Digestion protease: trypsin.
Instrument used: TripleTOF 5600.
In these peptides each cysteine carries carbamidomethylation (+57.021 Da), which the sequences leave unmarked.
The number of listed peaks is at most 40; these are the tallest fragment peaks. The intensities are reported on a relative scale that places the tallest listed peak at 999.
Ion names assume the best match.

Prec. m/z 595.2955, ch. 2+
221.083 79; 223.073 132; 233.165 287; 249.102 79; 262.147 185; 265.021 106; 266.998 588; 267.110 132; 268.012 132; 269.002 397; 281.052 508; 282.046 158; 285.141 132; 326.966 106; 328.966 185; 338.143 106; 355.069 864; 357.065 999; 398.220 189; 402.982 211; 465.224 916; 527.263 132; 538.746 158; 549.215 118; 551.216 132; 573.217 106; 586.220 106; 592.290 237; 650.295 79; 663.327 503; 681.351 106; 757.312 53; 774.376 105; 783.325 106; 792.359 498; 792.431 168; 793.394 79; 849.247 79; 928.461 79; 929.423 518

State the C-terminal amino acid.
Residue: lysine (K).

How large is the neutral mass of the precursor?
It comes to 1188.576 Da, via (m/z − 1.00728) × 2.

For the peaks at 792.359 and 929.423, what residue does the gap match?
Gap 137.064: histidine (H), residue mass 137.059.

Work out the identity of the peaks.
233.165: a2
338.143: int(HEA)
398.220: b3
465.224: y8²⁺
527.263: b4
538.746: y9²⁺
592.290: y5
663.327: y6
774.376: y7-H2O
792.359: y7
928.461: b8
929.423: y8

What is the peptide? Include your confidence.
LFHEATQTDK (confidence 99%)